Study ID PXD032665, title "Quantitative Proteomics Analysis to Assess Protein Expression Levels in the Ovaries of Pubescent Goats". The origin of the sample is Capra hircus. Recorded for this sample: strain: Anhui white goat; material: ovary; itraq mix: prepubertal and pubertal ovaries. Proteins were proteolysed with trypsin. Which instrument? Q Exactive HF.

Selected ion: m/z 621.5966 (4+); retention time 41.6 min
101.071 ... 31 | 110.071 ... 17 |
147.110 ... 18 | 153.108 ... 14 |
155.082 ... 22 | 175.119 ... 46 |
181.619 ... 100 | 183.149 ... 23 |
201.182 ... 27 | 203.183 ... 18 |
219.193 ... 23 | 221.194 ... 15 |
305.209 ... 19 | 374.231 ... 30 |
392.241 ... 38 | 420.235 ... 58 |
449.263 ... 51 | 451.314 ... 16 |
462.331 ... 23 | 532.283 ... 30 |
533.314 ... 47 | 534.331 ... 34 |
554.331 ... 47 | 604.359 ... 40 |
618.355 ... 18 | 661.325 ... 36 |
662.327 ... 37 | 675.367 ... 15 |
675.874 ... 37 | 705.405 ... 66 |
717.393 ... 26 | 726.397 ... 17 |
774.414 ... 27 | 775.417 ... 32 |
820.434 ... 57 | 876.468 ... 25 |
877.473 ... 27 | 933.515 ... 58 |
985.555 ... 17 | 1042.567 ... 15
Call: [+304.2054]-SPE[+57.0215]K[+304.2054]QDTVLDGNFIVR
Confidence in the match: 70%
Observed mass: 2482.357 Da
Assigned peaks:
m/z 101.071: immonium Q
m/z 175.119: y1
m/z 305.209: tag ion
m/z 392.241: b1
m/z 534.331: y4
m/z 554.331: b4++
m/z 618.355: b5++
m/z 675.367: b3
m/z 675.874: b6++
m/z 705.405: y6
m/z 717.393: b7-H2O++
m/z 726.397: b7++
m/z 820.434: y7
m/z 933.515: y8